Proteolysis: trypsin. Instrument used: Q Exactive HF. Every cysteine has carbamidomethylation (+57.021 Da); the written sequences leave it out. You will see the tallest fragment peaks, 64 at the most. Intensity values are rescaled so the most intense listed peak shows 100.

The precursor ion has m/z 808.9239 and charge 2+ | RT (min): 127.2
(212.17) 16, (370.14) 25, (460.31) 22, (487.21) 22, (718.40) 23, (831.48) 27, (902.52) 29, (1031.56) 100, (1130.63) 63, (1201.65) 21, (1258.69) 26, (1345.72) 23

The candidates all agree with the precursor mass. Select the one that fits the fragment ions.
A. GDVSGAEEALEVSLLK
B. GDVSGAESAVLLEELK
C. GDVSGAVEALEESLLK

C (GDVSGAVEALEESLLK). Matched b and y ions per candidate: 6 for A, 5 for B and 10 for C.

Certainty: 0.99
Peak labels: 460.31 is y4 | 487.21 is b6 | 718.40 is y6 | 831.48 is y7 | 902.52 is y8 | 1031.56 is y9 | 1130.63 is y10 | 1201.65 is y11 | 1258.69 is y12 | 1345.72 is y13